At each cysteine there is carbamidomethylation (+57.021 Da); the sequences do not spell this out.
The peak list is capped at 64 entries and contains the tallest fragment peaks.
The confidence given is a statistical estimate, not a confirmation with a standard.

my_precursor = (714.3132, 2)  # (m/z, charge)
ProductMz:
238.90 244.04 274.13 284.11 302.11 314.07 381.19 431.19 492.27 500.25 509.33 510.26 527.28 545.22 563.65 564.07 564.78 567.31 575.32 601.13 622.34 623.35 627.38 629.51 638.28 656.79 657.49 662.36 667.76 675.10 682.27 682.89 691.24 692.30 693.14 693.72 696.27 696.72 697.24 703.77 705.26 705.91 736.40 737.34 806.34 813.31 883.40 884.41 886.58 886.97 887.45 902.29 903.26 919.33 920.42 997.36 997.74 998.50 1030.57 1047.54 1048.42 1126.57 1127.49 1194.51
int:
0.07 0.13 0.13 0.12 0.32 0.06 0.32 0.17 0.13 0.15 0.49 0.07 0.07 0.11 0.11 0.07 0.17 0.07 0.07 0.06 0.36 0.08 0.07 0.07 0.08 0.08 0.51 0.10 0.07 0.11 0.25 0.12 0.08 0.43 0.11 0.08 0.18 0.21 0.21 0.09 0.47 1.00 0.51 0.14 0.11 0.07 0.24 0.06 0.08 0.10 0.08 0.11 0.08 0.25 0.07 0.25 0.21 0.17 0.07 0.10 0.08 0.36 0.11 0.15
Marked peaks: y(3) 381.19, y(4) 509.33, y(5) 622.34, y(6) 736.40, y(7) 883.40, y(8) 997.36, y(9) 1126.57, y(9)^2 564.07, y(10)^2 656.79, b(2) 302.11, b(3) 431.19, b(4) 545.22, b(5) 692.30, b(6) 806.34, b(7) 919.33, b(8) 1047.54, b(9) 1194.51, y(4)-NH3 492.27, b(2)-H2O 284.11, b(4)-H2O 527.28, b(7)-NH3 902.29, b(8)-NH3 1030.57, a(2) 274.13, precursor-H2O^2 705.26, y(4) iso1 510.26, y(5) iso1 623.35, b(5) iso1 693.14, y(6) iso1 737.34, y(7) iso1 884.41, b(7) iso1 920.42, b(8) iso1 1048.42, y(9) iso1 1127.49
Candidate peptides:
* DWENFNLQM(+15.99)SK: 0.99
Modified residues: oxidation on M9 | Mass error: -4.8 ppm | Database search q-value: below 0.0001 | Source protein: Uncharacterized protein (AB1Y20_002822, A0AB34JBV4) | Precursor neutral mass: 1426.612 Da | Order not shown by the fragments: S10-K11

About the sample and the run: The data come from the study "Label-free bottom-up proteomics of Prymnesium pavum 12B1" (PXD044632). The sample material stems from Prymnesium parvum. Experimental condition: strain: 12B1; material: lyophilized cell pellet; extract: tryptic peptides (urea/SDS lysate). enzyme=trypsin. Run on Orbitrap Fusion, fragmented with CID. The fragment scans are low resolution (about ±0.5 m/z).